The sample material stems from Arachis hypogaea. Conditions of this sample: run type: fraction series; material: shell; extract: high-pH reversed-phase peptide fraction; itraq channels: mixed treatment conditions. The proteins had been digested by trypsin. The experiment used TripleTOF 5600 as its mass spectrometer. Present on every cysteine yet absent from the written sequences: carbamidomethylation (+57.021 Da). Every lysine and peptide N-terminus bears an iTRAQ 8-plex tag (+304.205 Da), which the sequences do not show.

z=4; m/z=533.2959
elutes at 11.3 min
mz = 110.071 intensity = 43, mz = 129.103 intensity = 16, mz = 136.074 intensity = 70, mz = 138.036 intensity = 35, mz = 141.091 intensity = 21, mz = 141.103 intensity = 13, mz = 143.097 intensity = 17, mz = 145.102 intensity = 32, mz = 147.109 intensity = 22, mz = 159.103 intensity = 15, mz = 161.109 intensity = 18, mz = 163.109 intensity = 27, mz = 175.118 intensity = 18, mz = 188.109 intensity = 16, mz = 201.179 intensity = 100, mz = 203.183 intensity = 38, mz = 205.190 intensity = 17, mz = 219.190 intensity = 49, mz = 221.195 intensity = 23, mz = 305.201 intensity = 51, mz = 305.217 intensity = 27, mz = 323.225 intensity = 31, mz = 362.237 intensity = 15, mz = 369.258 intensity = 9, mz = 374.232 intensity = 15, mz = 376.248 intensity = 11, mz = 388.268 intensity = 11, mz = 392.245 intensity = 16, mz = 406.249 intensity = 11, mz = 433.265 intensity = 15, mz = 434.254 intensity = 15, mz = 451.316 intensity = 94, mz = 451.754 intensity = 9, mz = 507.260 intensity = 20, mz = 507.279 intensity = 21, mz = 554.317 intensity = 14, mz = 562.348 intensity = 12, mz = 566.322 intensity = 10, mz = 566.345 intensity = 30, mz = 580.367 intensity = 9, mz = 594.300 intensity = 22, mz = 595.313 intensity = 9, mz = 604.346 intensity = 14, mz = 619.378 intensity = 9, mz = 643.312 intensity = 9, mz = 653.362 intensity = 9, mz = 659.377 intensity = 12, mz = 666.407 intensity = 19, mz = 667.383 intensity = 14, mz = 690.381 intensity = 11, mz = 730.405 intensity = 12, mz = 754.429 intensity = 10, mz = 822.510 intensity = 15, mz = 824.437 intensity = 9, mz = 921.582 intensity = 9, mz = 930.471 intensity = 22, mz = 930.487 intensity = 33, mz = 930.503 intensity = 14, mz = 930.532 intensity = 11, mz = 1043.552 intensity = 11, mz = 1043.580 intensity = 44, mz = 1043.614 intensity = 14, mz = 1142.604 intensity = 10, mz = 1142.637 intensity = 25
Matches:
* RPGDAEIVYASTDK	0.99
Chemical formula: C79[13C]14H152N24[15N]2O30; Calculated monoisotopic mass: 2129.1578 Da; Bond coverage: 9 of 13; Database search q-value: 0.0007; Measured neutral mass: 2129.154 Da
Fragment matches: 451.316 y1, 136.074 Y immonium, 1043.580 b7, 930.487 b6, 566.345 y2, 1142.637 b8, 667.383 y3, 730.405 b4, 754.429 y4, 653.362 b9 2+